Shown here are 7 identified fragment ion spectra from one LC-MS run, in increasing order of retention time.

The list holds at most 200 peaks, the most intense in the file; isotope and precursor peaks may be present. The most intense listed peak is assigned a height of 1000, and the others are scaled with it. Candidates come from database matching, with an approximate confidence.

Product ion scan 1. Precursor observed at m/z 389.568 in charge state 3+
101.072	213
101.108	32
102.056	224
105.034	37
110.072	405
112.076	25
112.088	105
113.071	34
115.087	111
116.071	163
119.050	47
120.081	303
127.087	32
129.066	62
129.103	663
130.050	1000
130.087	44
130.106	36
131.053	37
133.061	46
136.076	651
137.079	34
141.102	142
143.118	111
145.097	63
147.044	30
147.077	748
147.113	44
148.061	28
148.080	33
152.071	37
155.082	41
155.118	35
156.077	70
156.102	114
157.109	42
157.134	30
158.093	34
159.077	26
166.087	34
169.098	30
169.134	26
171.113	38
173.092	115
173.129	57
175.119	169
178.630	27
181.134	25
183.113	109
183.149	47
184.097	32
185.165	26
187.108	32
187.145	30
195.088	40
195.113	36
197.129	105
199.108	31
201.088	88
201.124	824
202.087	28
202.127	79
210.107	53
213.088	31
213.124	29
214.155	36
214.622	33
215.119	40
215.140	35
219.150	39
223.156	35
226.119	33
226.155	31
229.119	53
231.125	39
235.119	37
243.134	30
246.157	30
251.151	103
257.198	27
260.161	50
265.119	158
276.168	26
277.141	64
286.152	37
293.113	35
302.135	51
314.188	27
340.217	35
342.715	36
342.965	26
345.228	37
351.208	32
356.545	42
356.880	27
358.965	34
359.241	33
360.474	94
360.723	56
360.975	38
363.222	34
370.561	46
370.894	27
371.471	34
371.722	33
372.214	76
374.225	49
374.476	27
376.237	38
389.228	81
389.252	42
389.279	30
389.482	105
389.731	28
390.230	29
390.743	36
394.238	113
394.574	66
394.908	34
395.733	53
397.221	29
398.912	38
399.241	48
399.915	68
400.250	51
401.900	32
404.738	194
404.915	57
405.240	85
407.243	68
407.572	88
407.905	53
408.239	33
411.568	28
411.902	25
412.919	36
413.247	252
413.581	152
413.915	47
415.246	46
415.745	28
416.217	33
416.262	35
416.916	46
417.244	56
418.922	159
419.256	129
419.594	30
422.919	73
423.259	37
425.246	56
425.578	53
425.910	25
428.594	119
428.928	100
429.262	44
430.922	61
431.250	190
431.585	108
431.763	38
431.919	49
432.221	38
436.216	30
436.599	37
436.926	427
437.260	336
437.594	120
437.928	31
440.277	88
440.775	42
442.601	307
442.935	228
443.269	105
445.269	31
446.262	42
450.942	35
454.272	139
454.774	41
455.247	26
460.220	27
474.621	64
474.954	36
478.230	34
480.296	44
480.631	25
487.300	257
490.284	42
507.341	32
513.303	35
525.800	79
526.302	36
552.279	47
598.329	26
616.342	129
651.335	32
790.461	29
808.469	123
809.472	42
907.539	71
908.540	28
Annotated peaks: 147.077 = y1 +Q, 260.161 = y2 +L, 257.198 = b2 +KK, 129.103 = b2++, 507.341 = b4 +HL, 340.217 = b6++ +TA, 808.469 = b7 +E, 404.738 = b7++, 907.539 = b8 +V, 454.272 = b8++, 129.066 = y1-H2O, 130.050 = y1-NH3, 243.134 = y2-NH3, 790.461 = b7-H2O, 395.733 = b7-H2O++, 445.269 = b8-H2O++, 101.108 = a1, 302.135 = TAE internal, 480.296 = KHLT internal, 101.072 = immonium Q, 102.056 = immonium E, 110.072 = immonium H, 131.053 = y1-NH3 isotope, 148.080 = y1 isotope, 405.240 = b7++ isotope, 454.774 = b8++ isotope, 809.472 = b7 isotope, 908.540 = b8 isotope
Best hit: KKHLTAEVLQ 0.99
Chemical formula: C52H91N15O15
Share of listed intensity explained: 27%
Bond coverage: 6 of 9
Order not shown by the fragments: H3-L4, T5-A6

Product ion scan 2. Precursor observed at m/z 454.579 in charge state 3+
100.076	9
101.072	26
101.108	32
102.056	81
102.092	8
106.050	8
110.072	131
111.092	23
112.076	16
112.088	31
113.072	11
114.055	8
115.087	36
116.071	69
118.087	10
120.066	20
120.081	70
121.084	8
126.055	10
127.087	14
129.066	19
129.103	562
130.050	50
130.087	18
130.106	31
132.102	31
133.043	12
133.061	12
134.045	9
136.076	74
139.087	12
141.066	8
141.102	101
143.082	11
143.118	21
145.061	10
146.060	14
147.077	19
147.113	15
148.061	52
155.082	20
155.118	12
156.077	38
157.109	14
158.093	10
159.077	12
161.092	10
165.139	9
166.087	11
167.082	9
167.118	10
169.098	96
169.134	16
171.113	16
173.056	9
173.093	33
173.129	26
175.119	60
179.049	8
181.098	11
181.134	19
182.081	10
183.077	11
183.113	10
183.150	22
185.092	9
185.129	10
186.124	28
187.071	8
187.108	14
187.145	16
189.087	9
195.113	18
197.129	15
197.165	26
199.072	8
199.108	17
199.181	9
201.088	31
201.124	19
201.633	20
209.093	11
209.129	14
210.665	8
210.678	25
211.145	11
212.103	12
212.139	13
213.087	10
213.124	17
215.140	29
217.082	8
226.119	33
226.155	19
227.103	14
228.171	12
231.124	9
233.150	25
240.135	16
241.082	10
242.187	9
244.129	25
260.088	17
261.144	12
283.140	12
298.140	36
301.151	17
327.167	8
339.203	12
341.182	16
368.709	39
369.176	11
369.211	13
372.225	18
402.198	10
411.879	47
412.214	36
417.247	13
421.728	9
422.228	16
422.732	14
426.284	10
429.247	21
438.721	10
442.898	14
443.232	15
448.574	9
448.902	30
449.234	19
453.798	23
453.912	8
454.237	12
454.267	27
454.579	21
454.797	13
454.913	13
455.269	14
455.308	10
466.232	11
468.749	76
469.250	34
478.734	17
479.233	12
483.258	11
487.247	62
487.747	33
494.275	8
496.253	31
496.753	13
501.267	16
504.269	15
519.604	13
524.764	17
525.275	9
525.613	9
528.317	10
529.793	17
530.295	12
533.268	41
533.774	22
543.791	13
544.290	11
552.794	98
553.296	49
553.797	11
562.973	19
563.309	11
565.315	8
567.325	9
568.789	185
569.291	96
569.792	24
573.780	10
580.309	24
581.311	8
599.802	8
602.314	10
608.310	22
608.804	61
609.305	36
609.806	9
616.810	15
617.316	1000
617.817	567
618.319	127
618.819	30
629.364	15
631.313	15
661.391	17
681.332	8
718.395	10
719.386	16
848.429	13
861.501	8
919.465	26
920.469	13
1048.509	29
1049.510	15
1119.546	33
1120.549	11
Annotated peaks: 148.061 = y1 +E, 261.144 = y2 +L, 417.247 = y3 +R, 209.129 = y3++, 580.309 = y4 +Y, 368.709 = y5++ +R, 468.749 = y7++ +AE, 533.268 = y8++ +E, 568.789 = y9++ +A, 617.316 = y10++ +P, 411.879 = y10+++, 226.155 = b2 +KP, 130.050 = y1-H2O, 718.395 = y5-H2O, 719.386 = y5-NH3, 848.429 = y6-NH3, 919.465 = y7-NH3, 1048.509 = y8-NH3, 1119.546 = y9-NH3, 608.804 = y10-NH3++, 240.135 = b5-H2O++, 608.310 = b6-H2O, 101.108 = a1, 448.574 = prec-H2O+++, 448.902 = prec-NH3+++, 454.579 = prec+++, 141.102 = PA-CO internal, 169.098 = PA internal, 173.093 = AE-CO internal, 183.077 = AE-H2O internal, 201.088 = AE internal, 298.140 = PAE internal, 369.176 = PAEA internal, 102.056 = immonium E, 112.088 = immonium R-NH3, 136.076 = immonium Y, 369.211 = y5++ isotope, 412.214 = y10+++ isotope, 449.234 = prec-NH3+++ isotope, 454.913 = prec+++ isotope, 469.250 = y7++ isotope, 533.774 = y8++ isotope, 569.291 = y9++ isotope, 569.792 = y9++ 2nd isotope, 581.311 = y4 isotope, 609.305 = y10-NH3++ isotope, 609.806 = y10-NH3++ 2nd isotope, 617.817 = y10++ isotope, 618.319 = y10++ 2nd isotope, 618.819 = y10++ 3rd isotope, 920.469 = y7-NH3 isotope, 1049.510 = y8-NH3 isotope, 1120.549 = y9-NH3 isotope
Best hit: KPAEAERYRLE 0.99
Chemical formula: C59H96N18O19
Share of listed intensity explained: 53%
Bond coverage: 9 of 10
Order not shown by the fragments: A5-E6
Likely co-fragmented peptide: KDGSITVKDGKTL/3 at m/z 454.59, with 132.102 = y1, 233.150 = y2, 244.129 = b2, 301.151 = b3, 501.267 = b5, 602.314 = b6, 661.391 = y6, 861.501 = y8

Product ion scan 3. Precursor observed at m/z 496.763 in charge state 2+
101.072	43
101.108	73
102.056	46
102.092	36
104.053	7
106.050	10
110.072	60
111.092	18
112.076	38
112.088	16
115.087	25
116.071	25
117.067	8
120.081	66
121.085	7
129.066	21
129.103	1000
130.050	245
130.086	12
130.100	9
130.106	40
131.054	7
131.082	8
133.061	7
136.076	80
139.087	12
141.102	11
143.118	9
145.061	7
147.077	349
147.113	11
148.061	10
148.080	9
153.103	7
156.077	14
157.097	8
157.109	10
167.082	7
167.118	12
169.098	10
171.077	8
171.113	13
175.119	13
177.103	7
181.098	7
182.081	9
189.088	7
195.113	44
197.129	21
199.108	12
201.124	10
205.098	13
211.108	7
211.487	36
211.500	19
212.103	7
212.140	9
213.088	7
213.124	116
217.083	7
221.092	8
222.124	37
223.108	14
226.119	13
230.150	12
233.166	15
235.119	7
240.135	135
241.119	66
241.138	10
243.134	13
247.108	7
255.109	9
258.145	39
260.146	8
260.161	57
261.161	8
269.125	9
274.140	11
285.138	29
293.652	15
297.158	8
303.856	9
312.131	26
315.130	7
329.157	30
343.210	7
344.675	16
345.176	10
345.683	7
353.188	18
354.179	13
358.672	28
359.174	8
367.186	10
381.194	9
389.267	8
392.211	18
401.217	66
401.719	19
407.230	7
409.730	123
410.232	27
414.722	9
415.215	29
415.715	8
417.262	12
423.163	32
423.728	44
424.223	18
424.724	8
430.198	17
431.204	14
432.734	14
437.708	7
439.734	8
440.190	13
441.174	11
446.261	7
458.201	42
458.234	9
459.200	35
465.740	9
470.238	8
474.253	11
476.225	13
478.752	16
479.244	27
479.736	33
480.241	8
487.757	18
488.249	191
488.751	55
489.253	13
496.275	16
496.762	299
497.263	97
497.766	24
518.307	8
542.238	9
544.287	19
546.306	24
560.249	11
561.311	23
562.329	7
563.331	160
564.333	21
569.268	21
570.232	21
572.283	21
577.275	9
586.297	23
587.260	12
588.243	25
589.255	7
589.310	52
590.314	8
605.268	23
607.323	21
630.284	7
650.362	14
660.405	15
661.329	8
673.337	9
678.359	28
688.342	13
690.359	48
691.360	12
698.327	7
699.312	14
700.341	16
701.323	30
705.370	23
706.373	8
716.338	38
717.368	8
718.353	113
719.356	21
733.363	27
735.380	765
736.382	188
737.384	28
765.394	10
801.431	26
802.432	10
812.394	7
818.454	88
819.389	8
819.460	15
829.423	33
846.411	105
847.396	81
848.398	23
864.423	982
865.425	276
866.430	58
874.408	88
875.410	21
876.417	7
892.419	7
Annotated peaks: 147.077 = y1 +Q, 260.161 = y2 +L, 407.230 = y3 +F, 563.331 = y4 +R, 678.359 = y5 +D, 735.380 = y6 +G, 864.423 = y7 +E, 258.145 = b2 +KE, 430.198 = b4 +GD, 586.297 = b5 +R, 293.652 = b5++, 733.363 = b6 +F, 367.186 = b6++, 423.728 = b7++ +L, 129.066 = y1-H2O, 130.050 = y1-NH3, 243.134 = y2-NH3, 546.306 = y4-NH3, 661.329 = y5-NH3, 717.368 = y6-H2O, 718.353 = y6-NH3, 846.411 = y7-H2O, 847.396 = y7-NH3, 240.135 = b2-H2O, 241.119 = b2-NH3, 297.158 = b3-H2O, 569.268 = b5-NH3, 285.138 = b5-NH3++, 716.338 = b6-NH3, 358.672 = b6-NH3++, 829.423 = b7-NH3, 414.722 = b7-H2O++, 415.215 = b7-NH3++, 101.108 = a1, 230.150 = a2, 705.370 = a6, 487.757 = prec-H2O++, 488.249 = prec-NH3++, 496.762 = prec++, 233.166 = FL-CO internal, 261.161 = FL internal, 329.157 = GDR internal, 417.262 = RFL internal, 458.201 = EGDR internal, 476.225 = GDRF internal, 101.072 = immonium Q, 102.056 = immonium E, 112.088 = immonium R-NH3, 120.081 = immonium F, 121.085 = immonium F isotope, 148.080 = y1 isotope, 241.138 = b2-H2O isotope, 359.174 = b6-NH3++ isotope, 415.715 = b7-NH3++ isotope, 488.751 = prec-NH3++ isotope, 489.253 = prec-NH3++ 2nd isotope, 497.263 = prec++ isotope, 497.766 = prec++ 2nd isotope, 564.333 = y4 isotope, 706.373 = a6 isotope, 719.356 = y6-NH3 isotope, 736.382 = y6 isotope, 737.384 = y6 2nd isotope, 848.398 = y7-NH3 isotope, 865.425 = y7 isotope, 866.430 = y7 2nd isotope
Best hit: KEGDRFLQ 0.99
Chemical formula: C43H69N13O14
Share of listed intensity explained: 61%
Bond coverage: 7 of 7
Order not shown by the fragments: none

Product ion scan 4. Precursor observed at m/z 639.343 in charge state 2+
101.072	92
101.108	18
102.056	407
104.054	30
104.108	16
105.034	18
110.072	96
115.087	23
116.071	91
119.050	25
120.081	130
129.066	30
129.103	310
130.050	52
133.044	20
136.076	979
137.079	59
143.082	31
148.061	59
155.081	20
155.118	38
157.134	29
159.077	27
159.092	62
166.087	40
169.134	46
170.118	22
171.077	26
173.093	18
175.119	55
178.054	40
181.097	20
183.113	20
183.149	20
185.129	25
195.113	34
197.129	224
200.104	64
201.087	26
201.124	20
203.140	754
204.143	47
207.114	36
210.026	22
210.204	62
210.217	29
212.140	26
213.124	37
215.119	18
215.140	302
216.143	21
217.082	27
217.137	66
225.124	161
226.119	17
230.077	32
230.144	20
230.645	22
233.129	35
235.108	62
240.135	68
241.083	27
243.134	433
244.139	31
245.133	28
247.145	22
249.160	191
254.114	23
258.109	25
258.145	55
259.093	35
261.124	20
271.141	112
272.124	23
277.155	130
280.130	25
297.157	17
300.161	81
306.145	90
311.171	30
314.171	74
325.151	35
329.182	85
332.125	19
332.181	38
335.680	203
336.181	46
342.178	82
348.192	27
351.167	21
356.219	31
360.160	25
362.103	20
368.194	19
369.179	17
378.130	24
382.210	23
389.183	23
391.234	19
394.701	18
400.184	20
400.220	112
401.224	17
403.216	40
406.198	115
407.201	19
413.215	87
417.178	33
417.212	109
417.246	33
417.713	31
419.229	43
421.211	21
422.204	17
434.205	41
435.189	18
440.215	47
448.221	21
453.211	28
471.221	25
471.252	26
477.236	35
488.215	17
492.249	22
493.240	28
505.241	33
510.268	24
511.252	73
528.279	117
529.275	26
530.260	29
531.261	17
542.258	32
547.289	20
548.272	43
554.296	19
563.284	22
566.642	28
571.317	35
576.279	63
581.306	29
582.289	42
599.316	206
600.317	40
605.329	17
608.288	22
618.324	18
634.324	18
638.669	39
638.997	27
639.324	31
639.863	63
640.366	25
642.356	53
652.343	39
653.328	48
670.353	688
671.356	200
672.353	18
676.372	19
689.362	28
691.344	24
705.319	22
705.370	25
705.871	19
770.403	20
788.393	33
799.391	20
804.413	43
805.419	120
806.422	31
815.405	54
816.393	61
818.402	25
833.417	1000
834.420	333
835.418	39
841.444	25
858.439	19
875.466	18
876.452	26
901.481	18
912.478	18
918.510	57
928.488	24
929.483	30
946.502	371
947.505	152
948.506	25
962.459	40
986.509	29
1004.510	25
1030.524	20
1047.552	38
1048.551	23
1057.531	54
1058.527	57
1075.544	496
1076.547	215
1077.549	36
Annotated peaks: 203.140 = y2 +LA, 332.181 = y3 +E, 258.145 = b2 +KE, 329.182 = b3 +A, 400.220 = b4 +A, 528.279 = b5 +Q, 599.316 = b6 +A, 300.161 = b6++, 670.353 = b7 +A, 335.680 = b7++, 833.417 = b8 +Y, 417.212 = b8++, 946.502 = b9 +I, 1075.544 = b10 +E, 185.129 = y2-H2O, 314.171 = y3-H2O, 240.135 = b2-H2O, 311.171 = b3-H2O, 382.210 = b4-H2O, 510.268 = b5-H2O, 511.252 = b5-NH3, 581.306 = b6-H2O, 582.289 = b6-NH3, 652.343 = b7-H2O, 653.328 = b7-NH3, 815.405 = b8-H2O, 816.393 = b8-NH3, 928.488 = b9-H2O, 929.483 = b9-NH3, 1057.531 = b10-H2O, 529.275 = b10-H2O++, 101.108 = a1, 571.317 = a6, 642.356 = a7, 805.419 = a8, 918.510 = a9, 1047.552 = a10, 115.087 = AA-CO internal, 143.082 = AA internal, 173.093 = EA-CO internal, 200.104 = AQ internal, 201.087 = EA internal, 207.114 = AY-CO internal, 215.140 = IE-CO internal, 225.124 = IE-H2O internal, 235.108 = AY internal, 243.134 = IE internal, 249.160 = YI-CO internal, 254.114 = EAA-H2O internal, 271.141 = AAQ internal, 272.124 = EAA internal, 277.155 = YI internal, 306.145 = AAY internal, 342.178 = AAQA internal, 348.192 = AYI internal, 356.219 = IEL internal, 400.184 = EAAQ internal, 406.198 = YIE internal, 419.229 = AAYI internal, 434.205 = QAAY internal, 477.236 = AYIE internal, 101.072 = immonium Q, 102.056 = immonium E, 136.076 = immonium Y, 137.079 = immonium Y isotope, 204.143 = y2 isotope, 216.143 = IE-CO internal isotope, 244.139 = IE internal isotope, 336.181 = b7++ isotope, 401.224 = b4 isotope, 407.201 = YIE internal isotope, 417.713 = b8++ isotope, 600.317 = b6 isotope, 671.356 = b7 isotope, 806.422 = a8 isotope, 834.420 = b8 isotope, 835.418 = b8 2nd isotope, 947.505 = b9 isotope, 948.506 = b9 2nd isotope, 1048.551 = a10 isotope, 1058.527 = b10-H2O isotope, 1076.547 = b10 isotope, 1077.549 = b10 2nd isotope
Best hit: KEAAQAAYIELA 0.99
Chemical formula: C57H92N14O19
Share of listed intensity explained: 72%
Bond coverage: 9 of 11
Order not shown by the fragments: K1-E2, L11-A12

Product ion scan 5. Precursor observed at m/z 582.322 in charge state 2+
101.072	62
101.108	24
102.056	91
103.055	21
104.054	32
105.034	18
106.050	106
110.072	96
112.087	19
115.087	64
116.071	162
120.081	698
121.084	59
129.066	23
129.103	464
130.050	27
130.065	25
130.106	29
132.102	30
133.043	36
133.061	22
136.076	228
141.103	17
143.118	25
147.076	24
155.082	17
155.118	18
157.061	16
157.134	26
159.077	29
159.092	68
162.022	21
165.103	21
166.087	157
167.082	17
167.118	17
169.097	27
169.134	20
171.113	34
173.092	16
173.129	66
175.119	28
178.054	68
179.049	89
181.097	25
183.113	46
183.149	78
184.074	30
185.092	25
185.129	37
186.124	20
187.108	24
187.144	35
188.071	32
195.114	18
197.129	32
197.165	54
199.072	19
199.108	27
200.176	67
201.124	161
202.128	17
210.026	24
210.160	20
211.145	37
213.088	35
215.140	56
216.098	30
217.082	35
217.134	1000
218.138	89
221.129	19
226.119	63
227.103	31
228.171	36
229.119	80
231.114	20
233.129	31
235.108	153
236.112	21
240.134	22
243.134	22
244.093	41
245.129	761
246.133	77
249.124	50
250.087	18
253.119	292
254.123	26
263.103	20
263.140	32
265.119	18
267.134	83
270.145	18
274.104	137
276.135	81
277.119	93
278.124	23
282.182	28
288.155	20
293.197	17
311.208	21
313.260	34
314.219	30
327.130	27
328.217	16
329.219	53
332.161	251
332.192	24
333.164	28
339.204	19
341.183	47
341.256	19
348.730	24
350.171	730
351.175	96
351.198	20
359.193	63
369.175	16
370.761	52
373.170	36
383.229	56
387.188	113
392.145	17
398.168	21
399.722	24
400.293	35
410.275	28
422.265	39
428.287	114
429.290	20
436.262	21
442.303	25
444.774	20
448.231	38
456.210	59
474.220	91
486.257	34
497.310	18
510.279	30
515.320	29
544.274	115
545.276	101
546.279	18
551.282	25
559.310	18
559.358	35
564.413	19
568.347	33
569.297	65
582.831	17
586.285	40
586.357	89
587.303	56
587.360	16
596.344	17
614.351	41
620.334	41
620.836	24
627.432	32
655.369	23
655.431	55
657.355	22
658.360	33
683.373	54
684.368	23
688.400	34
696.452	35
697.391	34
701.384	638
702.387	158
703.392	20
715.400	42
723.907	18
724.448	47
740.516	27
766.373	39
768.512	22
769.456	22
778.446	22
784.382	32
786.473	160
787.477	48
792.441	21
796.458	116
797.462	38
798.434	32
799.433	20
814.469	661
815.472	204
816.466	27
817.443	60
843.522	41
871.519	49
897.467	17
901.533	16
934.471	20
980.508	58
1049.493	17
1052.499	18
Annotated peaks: 106.050 = y1 +S, 253.119 = y2 +F, 350.171 = y3 +P, 228.171 = b2 +KV, 329.219 = b3 +T, 428.287 = b4 +V, 515.320 = b5 +S, 586.357 = b6 +A, 701.384 = b7 +D, 351.198 = b7++, 814.469 = b8 +I, 235.108 = y2-H2O, 332.161 = y3-H2O, 210.160 = b2-H2O, 211.145 = b2-NH3, 311.208 = b3-H2O, 410.275 = b4-H2O, 497.310 = b5-H2O, 568.347 = b6-H2O, 683.373 = b7-H2O, 796.458 = b8-H2O, 101.108 = a1, 200.176 = a2, 400.293 = a4, 786.473 = a8, 270.145 = TVS-H2O internal, 274.104 = SAD internal, 288.155 = TVS internal, 359.193 = TVSA internal, 373.170 = VSAD internal, 387.188 = SADI internal, 120.081 = immonium F, 121.084 = immonium F isotope, 236.112 = y2-H2O isotope, 254.123 = y2 isotope, 333.164 = y3-H2O isotope, 351.175 = y3 isotope, 429.290 = b4 isotope, 587.360 = b6 isotope, 702.387 = b7 isotope, 703.392 = b7 2nd isotope, 787.477 = a8 isotope, 797.462 = b8-H2O isotope, 815.472 = b8 isotope
Best hit: KVTVSADIPFS 0.99
Chemical formula: C53H86N12O17
Share of listed intensity explained: 41%
Bond coverage: 9 of 10
Order not shown by the fragments: K1-V2

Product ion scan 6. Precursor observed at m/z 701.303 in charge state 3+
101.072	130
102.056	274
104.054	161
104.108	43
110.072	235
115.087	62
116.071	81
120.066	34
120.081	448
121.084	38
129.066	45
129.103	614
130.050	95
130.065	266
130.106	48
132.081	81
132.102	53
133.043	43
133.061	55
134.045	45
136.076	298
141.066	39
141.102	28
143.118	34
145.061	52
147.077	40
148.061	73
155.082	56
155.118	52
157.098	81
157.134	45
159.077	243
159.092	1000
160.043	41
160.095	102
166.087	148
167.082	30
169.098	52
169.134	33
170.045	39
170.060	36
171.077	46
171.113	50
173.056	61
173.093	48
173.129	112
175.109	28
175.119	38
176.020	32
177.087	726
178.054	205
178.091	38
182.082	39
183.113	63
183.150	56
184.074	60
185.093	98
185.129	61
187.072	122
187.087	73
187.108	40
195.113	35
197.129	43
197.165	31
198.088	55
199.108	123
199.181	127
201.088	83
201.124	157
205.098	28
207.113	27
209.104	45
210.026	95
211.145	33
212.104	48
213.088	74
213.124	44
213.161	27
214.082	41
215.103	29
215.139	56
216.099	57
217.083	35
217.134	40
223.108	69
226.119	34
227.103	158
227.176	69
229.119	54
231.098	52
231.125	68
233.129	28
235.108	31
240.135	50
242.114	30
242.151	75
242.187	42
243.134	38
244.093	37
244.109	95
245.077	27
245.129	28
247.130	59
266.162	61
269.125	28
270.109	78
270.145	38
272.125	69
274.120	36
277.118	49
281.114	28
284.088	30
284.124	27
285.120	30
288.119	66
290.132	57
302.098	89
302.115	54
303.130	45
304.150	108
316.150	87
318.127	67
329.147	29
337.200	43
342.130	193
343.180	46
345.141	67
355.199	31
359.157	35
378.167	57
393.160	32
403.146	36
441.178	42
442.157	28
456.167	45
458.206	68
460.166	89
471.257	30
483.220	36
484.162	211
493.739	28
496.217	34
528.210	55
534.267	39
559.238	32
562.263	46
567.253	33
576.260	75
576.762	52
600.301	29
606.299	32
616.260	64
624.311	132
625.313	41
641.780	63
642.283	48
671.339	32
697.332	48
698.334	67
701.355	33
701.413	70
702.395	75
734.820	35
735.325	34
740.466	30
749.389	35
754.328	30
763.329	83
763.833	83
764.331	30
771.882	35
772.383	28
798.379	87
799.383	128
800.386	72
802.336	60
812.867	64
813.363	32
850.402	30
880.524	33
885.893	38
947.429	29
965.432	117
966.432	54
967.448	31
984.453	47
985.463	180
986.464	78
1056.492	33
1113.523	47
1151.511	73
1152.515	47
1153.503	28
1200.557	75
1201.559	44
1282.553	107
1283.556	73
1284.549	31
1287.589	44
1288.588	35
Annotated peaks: 177.087 = y2 +TG, 266.162 = b2 +KH, 337.200 = b3 +A, 624.311 = b6 +GTE, 850.402 = b8 +PE, 965.432 = b9 +D, 483.220 = b9++, 1151.511 = b10 +W, 576.260 = b10++, 1282.553 = b11 +M, 641.780 = b11++, 734.820 = b12++ +W, 763.329 = b13++ +G, 812.867 = b14++ +V, 159.077 = y2-H2O, 288.119 = y3-H2O, 345.141 = y4-H2O, 460.166 = y5-H2O, 559.238 = y6-H2O, 616.260 = y7-H2O, 802.336 = y8-H2O, 606.299 = b6-H2O, 947.429 = b9-H2O, 567.253 = b10-H2O++, 754.328 = b13-H2O++, 272.125 = GVD internal, 284.088 = DGE-H2O internal, 302.098 = DGE internal, 329.147 = GVDG internal, 342.130 = PED internal, 343.180 = WGV internal, 359.157 = AGTE internal, 403.146 = DGET internal, 458.206 = WGVD internal, 528.210 = PEDW internal, 102.056 = immonium E, 104.054 = immonium M, 110.072 = immonium H, 159.092 = immonium W, 160.095 = immonium W isotope, 178.091 = y2 isotope, 576.762 = b10++ isotope, 625.313 = b6 isotope, 642.283 = b11++ isotope, 735.325 = b12++ isotope, 763.833 = b13++ isotope, 764.331 = b13++ 2nd isotope, 813.363 = b14++ isotope, 966.432 = b9 isotope, 1152.515 = b10 isotope, 1283.556 = b11 isotope, 1284.549 = b11 2nd isotope
Best hit: KHAGTEPEDWMWGVDGETG 0.90
Chemical formula: C91H128N24O32S
Share of listed intensity explained: 35%
Bond coverage: 11 of 18
Order not shown by the fragments: K1-H2, G4-E6, P7-E8, D15-E17, T18-G19

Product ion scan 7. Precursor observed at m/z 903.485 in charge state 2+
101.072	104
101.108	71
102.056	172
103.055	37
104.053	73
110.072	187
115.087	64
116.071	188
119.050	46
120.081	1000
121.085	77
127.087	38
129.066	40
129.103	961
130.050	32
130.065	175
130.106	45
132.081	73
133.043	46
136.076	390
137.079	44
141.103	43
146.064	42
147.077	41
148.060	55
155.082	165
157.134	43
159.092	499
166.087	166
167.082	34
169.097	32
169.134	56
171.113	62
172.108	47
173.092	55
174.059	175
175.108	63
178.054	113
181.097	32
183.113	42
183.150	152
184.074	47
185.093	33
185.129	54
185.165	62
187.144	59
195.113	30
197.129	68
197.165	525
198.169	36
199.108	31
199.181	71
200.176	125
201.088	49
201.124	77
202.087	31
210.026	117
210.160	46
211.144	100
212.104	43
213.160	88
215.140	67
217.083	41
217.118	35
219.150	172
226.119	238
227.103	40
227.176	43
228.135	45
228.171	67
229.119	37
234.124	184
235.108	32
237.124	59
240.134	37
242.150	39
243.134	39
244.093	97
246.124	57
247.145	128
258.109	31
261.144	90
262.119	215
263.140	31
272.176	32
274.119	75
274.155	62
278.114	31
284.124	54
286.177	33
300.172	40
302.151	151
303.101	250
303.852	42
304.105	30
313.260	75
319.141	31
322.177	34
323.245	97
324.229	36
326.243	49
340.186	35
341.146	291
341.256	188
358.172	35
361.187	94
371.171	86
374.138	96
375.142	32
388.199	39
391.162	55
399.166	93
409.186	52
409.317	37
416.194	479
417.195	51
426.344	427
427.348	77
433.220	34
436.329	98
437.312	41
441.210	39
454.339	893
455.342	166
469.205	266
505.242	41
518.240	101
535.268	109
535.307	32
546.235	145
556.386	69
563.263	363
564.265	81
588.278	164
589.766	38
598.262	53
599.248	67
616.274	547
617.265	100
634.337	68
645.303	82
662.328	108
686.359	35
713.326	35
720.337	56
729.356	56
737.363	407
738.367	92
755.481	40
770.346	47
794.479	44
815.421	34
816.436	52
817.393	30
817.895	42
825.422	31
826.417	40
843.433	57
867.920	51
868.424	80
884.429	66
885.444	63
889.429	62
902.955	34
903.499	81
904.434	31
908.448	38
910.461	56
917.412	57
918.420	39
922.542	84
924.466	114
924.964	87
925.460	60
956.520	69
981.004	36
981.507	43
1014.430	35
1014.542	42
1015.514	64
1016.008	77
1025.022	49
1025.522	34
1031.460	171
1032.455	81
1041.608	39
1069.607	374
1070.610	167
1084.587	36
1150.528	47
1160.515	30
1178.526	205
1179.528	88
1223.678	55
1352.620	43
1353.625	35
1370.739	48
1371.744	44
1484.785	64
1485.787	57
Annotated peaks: 175.108 = y2 +VG, 322.177 = y3 +F, 737.363 = y7, 884.429 = y8 +F, 1352.620 = y12, 228.171 = b2 +KV, 341.256 = b3 +L, 454.339 = b4 +I, 794.479 = b7 +PQD, 922.542 = b8 +Q, 1069.607 = b9 +F, 535.307 = b9++, 1223.678 = b11 +PG, 1370.739 = b12 +F, 1484.785 = b13 +N, 816.436 = b14++ +F, 720.337 = y7-NH3, 210.160 = b2-H2O, 211.144 = b2-NH3, 323.245 = b3-H2O, 324.229 = b3-NH3, 436.329 = b4-H2O, 437.312 = b4-NH3, 101.108 = a1, 200.176 = a2, 313.260 = a3, 426.344 = a4, 1041.608 = a9, 302.151 = FPG internal, 319.141 = GFN internal, 326.243 = VLI internal, 341.146 = PQD internal, 361.187 = NFV internal, 391.162 = DQF internal, 409.186 = FNF internal, 416.194 = PGFN internal, 469.205 = PQDQ internal, 563.263 = PGFNF internal, 616.274 = PQDQF internal, 662.328 = PGFNFV internal, 713.326 = PQDQFP internal, 101.072 = immonium Q, 120.081 = immonium F, 121.085 = immonium F isotope, 417.195 = PGFN internal isotope, 427.348 = a4 isotope, 455.342 = b4 isotope, 564.265 = PGFNF internal isotope, 738.367 = y7 isotope, 1070.610 = b9 isotope, 1353.625 = y12 isotope, 1371.744 = b12 isotope, 1485.787 = b13 isotope
Best hit: KVLIPQDQFPGFNFVG 0.99
Chemical formula: C87H128N20O22
Share of listed intensity explained: 40%
Bond coverage: 10 of 15
Order not shown by the fragments: K1-V2, P5-D7, P10-G11, V15-G16

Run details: Organism: Macrostomum lignano. The sample: strain: DV1; material: tail tissue; extract: deglycosylated. Proteolysis was carried out with Lys-N. The fragmentation method was HCD, and the measurements were made on Q Exactive.